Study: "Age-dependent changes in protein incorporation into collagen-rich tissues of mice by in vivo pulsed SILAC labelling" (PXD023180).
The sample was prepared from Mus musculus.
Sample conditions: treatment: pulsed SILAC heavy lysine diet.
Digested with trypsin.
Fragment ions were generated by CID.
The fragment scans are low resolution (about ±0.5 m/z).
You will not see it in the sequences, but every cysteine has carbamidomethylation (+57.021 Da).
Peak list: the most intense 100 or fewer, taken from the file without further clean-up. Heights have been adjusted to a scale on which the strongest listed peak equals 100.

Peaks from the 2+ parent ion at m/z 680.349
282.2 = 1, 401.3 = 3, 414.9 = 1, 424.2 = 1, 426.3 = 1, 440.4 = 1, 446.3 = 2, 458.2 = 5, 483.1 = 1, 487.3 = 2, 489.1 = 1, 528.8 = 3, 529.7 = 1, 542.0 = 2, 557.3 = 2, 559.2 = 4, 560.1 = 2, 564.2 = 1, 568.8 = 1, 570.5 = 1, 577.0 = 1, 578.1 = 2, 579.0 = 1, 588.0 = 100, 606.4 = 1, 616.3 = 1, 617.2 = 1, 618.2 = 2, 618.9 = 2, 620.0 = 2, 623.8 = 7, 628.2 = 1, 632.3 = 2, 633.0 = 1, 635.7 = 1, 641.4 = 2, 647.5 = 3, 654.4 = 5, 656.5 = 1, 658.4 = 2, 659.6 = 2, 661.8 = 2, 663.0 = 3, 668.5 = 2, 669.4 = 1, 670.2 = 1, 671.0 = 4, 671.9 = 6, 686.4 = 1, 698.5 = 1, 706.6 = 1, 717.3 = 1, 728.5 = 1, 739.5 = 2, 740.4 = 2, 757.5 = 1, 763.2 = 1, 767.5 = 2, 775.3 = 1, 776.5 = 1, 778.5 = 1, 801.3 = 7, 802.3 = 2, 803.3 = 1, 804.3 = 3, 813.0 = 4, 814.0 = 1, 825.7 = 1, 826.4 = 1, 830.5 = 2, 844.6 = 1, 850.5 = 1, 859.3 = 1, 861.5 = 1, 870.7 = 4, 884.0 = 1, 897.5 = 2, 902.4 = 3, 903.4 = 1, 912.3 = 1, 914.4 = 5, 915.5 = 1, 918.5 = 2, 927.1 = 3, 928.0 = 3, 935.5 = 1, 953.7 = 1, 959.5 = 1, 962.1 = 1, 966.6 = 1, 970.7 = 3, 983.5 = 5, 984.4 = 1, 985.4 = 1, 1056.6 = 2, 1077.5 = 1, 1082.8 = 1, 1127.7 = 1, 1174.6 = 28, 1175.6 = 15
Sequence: GQPYIDEVGTFK(+6.02) - 0.99
Modified residues: a heavy SILAC label on K12; Molecular formula: C56[13C]6H92N14O20; Backbone bonds with an ion: 4 of 11; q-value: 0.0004; Protein: Myelin protein P0 (Mpz, A0A5F8MPM4); Residues: 85-96
Identified fragments: 458.2: y4; 559.2: b5; 560.1: b5 13C; 588.0: y10^2; 801.3: y7; 802.3: y7 13C; 902.4: b8; 903.4: b8 13C; 914.4: y8; 915.5: y8 13C; 1174.6: y10; 1175.6: y10 13C